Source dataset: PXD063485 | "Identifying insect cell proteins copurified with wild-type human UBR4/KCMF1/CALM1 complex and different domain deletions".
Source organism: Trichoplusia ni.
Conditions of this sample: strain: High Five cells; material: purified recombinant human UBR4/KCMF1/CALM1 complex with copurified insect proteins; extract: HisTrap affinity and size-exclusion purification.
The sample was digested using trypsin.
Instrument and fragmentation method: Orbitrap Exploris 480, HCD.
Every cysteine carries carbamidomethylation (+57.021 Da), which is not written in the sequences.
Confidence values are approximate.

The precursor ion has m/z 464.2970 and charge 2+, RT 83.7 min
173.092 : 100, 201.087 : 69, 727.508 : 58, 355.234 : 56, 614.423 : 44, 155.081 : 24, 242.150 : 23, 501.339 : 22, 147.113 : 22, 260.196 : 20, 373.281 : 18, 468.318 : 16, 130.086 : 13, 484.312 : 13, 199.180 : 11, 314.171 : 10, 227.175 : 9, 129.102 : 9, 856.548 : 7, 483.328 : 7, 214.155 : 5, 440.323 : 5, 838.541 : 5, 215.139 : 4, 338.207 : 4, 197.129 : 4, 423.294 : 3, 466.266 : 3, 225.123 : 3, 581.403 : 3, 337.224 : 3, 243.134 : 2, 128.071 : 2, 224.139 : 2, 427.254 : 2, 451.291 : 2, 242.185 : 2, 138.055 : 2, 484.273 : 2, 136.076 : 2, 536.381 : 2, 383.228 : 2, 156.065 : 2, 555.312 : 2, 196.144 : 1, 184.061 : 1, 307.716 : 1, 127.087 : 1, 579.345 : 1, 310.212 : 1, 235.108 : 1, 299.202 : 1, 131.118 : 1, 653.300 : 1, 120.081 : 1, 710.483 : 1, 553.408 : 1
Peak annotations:
147.113  y1 +K
260.196  y2 +L
373.281  y3 +I
501.339  y4 +Q
614.423  y5 +L
307.716  y5++
727.508  y6 +L
856.548  y7 +E
201.087  b2 +AE
314.171  b3 +L
427.254  b4 +L
555.312  b5 +Q
129.102  y1-H2O
130.086  y1-NH3
242.185  y2-H2O
483.328  y4-H2O
484.312  y4-NH3
299.202  y5-NH3++
710.483  y6-NH3
838.541  y7-H2O
173.092  a2
199.180  internal LL-CO
214.155  internal LQ-CO
215.139  internal EL-CO
225.123  internal EL-H2O
227.175  internal LL
242.150  internal LQ
243.134  internal EL
355.234  internal LLQ
468.318  internal LLQI
484.273  internal ELLQ
ID: AELLQILK (almost certain)
PTMs: none
Calculated mass: 926.5801 Da
Explained intensity: 88%
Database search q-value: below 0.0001
Source protein: RuvB-like helicase (LOC113495045, A0A7E5VM91)
Location: 369-376
Precursor neutral mass: 926.579 Da
Residues the ladder does not order: none